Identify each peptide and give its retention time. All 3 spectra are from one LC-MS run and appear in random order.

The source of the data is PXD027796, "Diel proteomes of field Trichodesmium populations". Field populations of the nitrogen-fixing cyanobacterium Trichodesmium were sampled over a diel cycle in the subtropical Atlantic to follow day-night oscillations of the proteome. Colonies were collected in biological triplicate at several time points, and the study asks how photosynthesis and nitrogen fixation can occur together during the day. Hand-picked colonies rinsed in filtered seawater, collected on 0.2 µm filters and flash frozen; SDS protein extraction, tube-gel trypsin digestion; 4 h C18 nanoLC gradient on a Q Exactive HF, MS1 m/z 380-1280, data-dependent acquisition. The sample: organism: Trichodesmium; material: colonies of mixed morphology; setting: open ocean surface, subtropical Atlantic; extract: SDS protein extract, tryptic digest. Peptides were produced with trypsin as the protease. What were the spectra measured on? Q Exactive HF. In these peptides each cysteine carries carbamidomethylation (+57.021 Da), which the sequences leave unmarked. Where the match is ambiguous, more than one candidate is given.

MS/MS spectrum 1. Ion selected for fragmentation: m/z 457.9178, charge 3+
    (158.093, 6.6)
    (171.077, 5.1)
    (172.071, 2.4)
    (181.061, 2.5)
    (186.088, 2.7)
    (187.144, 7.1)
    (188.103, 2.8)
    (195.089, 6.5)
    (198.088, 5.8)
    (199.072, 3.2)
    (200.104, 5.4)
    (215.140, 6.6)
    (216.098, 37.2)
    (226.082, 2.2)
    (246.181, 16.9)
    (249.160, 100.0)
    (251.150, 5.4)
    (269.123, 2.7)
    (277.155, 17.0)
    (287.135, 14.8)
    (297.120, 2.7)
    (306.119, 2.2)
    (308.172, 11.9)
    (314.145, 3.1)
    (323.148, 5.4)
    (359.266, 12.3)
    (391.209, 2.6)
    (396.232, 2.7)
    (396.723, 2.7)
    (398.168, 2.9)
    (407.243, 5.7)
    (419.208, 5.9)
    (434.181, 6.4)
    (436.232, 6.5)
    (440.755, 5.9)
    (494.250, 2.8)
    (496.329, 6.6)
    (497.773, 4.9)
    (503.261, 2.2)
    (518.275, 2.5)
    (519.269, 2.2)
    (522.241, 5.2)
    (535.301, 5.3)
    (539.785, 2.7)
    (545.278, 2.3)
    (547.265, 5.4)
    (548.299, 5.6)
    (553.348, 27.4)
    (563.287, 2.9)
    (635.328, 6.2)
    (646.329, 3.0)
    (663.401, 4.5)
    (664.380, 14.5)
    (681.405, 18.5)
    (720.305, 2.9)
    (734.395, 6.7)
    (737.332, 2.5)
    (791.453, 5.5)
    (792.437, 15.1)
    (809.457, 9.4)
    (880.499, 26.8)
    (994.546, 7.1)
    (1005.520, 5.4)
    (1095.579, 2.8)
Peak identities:
- 158.093: internal NA-CO
- 186.088: internal NA
- 187.144: internal LT-CO
- 188.103: internal TN-CO
- 195.089: internal GH
- 198.088: internal TN-H2O
- 200.104: internal AQ
- 215.140: internal LT
- 216.098: internal TN
- 246.181: y2
- 249.160: a2
- 251.150: internal HL
- 269.123: internal TNA-H2O
- 277.155: b2
- 287.135: internal TNA
- 308.172: internal GHL
- 314.145: internal NAQ
- 323.148: internal QGH
- 359.266: y3
- 396.723: y7-NH3++
- 407.243: internal GHLV
- 436.232: internal QGHL
- 440.755: y8++
- 496.329: y4
- 497.773: y9++
- 539.785: y10-NH3++
- 545.278: b5-H2O
- 548.299: y10++
- 553.348: y5
- 563.287: b5
- 664.380: y6-NH3
- 681.405: y6
- 792.437: y7-NH3
- 809.457: y7
- 880.499: y8
- 994.546: y9
- 1095.579: y10
Assignment: YLTNAQQGHLVK, 0.99
Eluted at 60.2 min

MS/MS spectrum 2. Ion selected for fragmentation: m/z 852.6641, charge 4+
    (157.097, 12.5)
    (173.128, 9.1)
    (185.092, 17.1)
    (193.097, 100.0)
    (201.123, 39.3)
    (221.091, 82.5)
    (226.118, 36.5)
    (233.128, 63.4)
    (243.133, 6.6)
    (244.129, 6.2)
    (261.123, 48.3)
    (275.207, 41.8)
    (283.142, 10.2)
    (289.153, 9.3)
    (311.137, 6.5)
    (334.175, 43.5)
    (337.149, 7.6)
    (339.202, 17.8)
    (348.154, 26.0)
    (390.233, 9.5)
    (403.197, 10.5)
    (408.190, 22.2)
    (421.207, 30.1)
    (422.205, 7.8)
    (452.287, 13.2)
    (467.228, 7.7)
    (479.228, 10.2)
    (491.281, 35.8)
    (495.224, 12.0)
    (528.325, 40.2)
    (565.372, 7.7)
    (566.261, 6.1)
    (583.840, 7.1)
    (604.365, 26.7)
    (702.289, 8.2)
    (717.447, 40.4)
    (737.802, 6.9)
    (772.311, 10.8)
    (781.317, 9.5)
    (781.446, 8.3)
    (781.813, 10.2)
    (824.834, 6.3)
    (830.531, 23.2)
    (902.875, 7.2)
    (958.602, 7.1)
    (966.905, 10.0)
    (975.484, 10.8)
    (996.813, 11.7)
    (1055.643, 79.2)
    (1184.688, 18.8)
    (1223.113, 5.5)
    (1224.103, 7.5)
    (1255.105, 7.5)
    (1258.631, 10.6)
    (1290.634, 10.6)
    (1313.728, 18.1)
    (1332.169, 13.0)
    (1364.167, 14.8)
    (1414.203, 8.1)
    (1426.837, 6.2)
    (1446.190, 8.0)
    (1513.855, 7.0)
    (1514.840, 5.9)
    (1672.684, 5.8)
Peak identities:
- 157.097: internal SP-CO
- 173.128: internal IS-CO
- 185.092: internal SP
- 193.097: a2
- 201.123: internal IS
- 221.091: b2
- 226.118: internal PQ
- 233.128: internal PY-CO
- 243.133: internal LE
- 244.129: internal DK
- 261.123: internal PY
- 275.207: y2
- 283.142: internal YF-CO
- 311.137: internal YF
- 334.175: b3
- 339.202: internal PQI
- 348.154: internal SPY
- 390.233: y3
- 403.197: b4-H2O
- 408.190: internal PYF
- 421.207: b4
- 452.287: internal PQIL
- 479.228: internal PYFA
- 491.281: y4
- 495.224: internal SPYF
- 528.325: y9++
- 565.372: internal PQILI
- 583.840: y10-H2O++
- 604.365: y5
- 717.447: y6
- 830.531: y7
- 958.602: y8
- 1055.643: y9
- 1184.688: y10
- 1223.113: y21-CH4SO++
- 1255.105: y21++
- 1258.631: y22-CH4SO++
- 1290.634: y22++
- 1313.728: y11
- 1332.169: y23-CH4SO++
- 1364.167: y23++
- 1513.855: y13
Assignment: GYISPYFATDM(+15.99)ERM(+15.99)EASLEEPQILITDKK, 0.99
Eluted at 163.2 min

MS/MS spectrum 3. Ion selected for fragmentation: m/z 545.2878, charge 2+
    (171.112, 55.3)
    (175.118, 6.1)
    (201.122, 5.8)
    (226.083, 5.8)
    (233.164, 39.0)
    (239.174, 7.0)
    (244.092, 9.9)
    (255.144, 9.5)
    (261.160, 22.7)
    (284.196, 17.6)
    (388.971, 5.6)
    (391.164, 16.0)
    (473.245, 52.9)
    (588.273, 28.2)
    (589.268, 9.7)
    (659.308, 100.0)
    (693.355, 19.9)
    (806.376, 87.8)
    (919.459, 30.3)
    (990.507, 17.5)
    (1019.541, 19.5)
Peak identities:
- 171.112: b2
- 175.118: y1
- 233.164: internal LF-CO
- 255.144: y2-NH3
- 261.160: internal LF
- 284.196: b3
- 473.245: y4
- 588.273: y5
- 659.308: y6
- 806.376: y7
- 919.459: y8
Assignment: VALFADNSPR, 0.99
Eluted at 95.2 min